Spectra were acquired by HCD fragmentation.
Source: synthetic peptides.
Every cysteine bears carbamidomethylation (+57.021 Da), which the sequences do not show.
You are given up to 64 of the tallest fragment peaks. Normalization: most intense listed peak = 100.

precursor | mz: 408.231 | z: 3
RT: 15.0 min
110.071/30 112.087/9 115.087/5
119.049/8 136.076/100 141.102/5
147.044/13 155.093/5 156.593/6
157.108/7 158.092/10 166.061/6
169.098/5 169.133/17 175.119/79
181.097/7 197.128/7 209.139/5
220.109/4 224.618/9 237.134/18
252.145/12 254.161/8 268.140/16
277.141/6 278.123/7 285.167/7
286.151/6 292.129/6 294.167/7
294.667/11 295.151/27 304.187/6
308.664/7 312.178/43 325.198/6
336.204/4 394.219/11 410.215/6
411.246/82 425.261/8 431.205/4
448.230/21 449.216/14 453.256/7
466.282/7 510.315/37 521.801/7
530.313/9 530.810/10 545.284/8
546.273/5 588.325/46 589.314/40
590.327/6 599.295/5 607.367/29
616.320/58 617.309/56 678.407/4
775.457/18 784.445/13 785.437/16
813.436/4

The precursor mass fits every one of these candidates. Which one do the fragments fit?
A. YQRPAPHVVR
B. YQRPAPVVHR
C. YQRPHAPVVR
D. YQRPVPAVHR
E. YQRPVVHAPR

B
Matched b and y ion counts: 14 for A, 17 for B, 9 for C, 12 for D and 9 for E.

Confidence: very high
Fragment ions: 136.08 imm Y; 411.25 y3; 175.12 y1; 616.32 b5; 588.33 a5; 312.18 y2; 510.32 y4; 110.07 imm H; 607.37 y5; 295.15 y2-NH3; 448.23 b3; 775.46 y7; 237.13 int. VH; 169.13 int. PV-CO; 394.22 y3-NH3; 158.09 y1-NH3; 530.81 y9++ 13C; 224.62 b3++; 530.31 y9++; 112.09 imm R-NH3; 254.16 int. RP; 545.28 b4; 521.80 y9-NH3++; 294.17 y2-H2O; 308.66 b5++; 466.28 y8++; 453.26 int. QRPA; 285.17 int. QR; 157.11 y1-H2O; 197.13 int. PV; 325.20 int. RPA; 292.13 b2; 156.59 y2++; 304.19 y5++; 141.10 int. PA-CO; 599.30 b5-NH3; 209.14 int. VH-CO; 169.10 int. PA; 431.21 b3-NH3; 678.41 y6; 336.20 int. VVH